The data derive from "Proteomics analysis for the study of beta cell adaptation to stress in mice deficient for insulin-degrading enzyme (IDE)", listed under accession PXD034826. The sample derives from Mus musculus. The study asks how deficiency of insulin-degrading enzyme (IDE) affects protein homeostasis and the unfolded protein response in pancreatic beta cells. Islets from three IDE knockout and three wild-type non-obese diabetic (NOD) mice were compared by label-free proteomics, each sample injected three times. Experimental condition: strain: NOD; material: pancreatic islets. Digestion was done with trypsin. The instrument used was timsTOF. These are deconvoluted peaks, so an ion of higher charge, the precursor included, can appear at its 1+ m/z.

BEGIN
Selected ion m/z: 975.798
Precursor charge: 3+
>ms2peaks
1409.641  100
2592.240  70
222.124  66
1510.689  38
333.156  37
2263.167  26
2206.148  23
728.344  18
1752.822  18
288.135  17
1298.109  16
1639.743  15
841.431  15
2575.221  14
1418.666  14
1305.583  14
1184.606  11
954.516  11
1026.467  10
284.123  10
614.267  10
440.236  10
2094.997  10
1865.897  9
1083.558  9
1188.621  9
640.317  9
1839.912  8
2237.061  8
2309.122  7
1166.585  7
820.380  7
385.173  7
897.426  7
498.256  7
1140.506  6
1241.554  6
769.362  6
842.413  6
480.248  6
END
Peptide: [+57.0215]-FQPGETLTEILETPATNEQEAEHQR
Confidence: 70%
Next best: something else, 30%
Neutral mass: 2924.372 Da
Peak labels:
- y3 +HQR, 440.236
- y5 +AE, 640.317
- y6 +E, 769.362
- y7 +Q, 897.426
- y8 +E, 1026.467
- y9 +N, 1140.506
- y10 +T, 1241.554
- y12 +PA, 1409.641
- y13 +T, 1510.689
- y14 +E, 1639.743
- y14²⁺, 820.380
- y15 +L, 1752.822
- y16 +I, 1865.897
- b2 +[+57.0215]-FQ, 333.156
- y23-H2O, 2575.221
- int PGE, 284.123
- int PGET, 385.173
- int PGETL, 498.256